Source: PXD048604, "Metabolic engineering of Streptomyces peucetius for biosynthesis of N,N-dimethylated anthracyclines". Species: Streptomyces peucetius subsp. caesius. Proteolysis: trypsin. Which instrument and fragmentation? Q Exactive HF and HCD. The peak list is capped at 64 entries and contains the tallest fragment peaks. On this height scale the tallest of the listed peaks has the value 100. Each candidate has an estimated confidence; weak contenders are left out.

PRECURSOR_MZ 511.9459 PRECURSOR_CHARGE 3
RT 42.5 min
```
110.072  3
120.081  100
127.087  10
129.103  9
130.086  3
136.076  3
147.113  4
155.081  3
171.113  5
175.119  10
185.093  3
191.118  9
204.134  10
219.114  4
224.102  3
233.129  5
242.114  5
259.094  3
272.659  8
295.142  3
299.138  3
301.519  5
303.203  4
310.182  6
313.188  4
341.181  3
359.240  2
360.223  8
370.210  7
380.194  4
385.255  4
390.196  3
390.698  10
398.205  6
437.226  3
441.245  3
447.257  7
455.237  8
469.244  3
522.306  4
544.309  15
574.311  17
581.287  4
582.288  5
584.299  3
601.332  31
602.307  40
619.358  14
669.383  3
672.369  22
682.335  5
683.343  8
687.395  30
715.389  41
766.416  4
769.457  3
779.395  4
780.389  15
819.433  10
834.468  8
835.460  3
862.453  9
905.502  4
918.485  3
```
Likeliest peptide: RPGGSFIFAGPSGVGK
Match confidence: 99%
PTMs: none; Formula: C70H108N20O19; Theoretical neutral mass: 1532.8100 Da; Precursor mass error: +3.8 ppm; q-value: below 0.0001; Source protein: ATP-dependent Clp protease ATP-binding subunit (OGH68_20580, A0ABY6ICN5); Taxon: Streptomyces peucetius; Measured neutral mass: 1532.816 Da; Stretches of unproven order: R1-S5
Fragment annotation:
m/z 120.081: immonium F
m/z 127.087: internal-PG-28
m/z 129.103: y1-18
m/z 130.086: y1-17
m/z 147.113: y1
m/z 155.081: internal-PG
m/z 185.093: internal-PS
m/z 204.134: y2
m/z 219.114: b5-18(2+)
m/z 224.102: internal-GPS-18
m/z 242.114: internal-GPS
m/z 272.659: y6(2+)
m/z 299.138: internal-PGGS
m/z 303.203: y3
m/z 341.181: internal-PSGV
m/z 360.223: y4
m/z 398.205: internal-PSGVG
m/z 437.226: b5-18
m/z 447.257: y5
m/z 455.237: b5
m/z 544.309: y6
m/z 574.311: a6
m/z 584.299: b6-18
m/z 601.332: y7
m/z 602.307: b6
m/z 672.369: y8
m/z 687.395: a7
m/z 715.389: b7
m/z 819.433: y9
m/z 834.468: a8
m/z 862.453: b8